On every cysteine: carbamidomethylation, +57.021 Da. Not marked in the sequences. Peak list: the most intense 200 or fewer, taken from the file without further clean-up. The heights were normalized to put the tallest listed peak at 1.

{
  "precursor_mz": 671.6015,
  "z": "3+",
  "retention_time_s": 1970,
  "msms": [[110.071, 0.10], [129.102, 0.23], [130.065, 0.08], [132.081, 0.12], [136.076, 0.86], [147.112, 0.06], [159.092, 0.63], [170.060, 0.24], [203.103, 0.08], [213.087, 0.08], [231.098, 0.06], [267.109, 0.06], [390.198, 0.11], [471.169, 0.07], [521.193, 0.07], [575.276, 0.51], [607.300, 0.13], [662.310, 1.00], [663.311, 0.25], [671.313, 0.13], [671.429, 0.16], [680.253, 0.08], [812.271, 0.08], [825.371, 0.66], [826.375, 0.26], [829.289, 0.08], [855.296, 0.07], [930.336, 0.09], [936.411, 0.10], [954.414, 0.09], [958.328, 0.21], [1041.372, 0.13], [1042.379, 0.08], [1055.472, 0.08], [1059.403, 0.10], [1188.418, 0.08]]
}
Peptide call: WSCHEEETEYSGQNEK (prob. 99%)
Modifications: only the fixed ones | Explained intensity: 82% | Bonds covered: 8 of 15 | Source protein: Methyltransferase (LOC101251208, A0A3Q7IMD4) | Position in protein: 566-581 | Neutral mass: 2011.783 Da | Order not fixed by the main ion series: W1-E6, G12-Q13, N14-E15
Peak annotations: 147.112 y1+ +K, 390.198 y3+ +NE, 575.276 y5+ +GQ, 662.310 y6+ +S, 825.371 y7+ +Y, 954.414 y8+ +E, 1055.472 y9+ +T, 829.289 b6+, 958.328 b7+ +E, 1188.418 b9+ +TE, 129.102 y1-H2O+, 936.411 y8-H2O+, 1041.372 b8-H2O+, 521.193 b8-H2O++, 930.336 a7+, 203.103 ET-CO internal, 213.087 ET-H2O internal, 231.098 ET internal, 267.109 HE internal, 110.071 immonium H, 136.076 immonium Y, 159.092 immonium W, 663.311 y6+ 13C, 826.375 y7+ 13C, 1042.379 b8-H2O+ 13C

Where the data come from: The origin of the sample is Solanum lycopersicum. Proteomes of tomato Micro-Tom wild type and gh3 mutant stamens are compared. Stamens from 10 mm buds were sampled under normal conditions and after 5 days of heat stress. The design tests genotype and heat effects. Experimental condition: strain: Micro-Tom; material: stamens from 10 mm floral buds. Proteins were digested with trypsin. Acquisition was done on Q Exactive.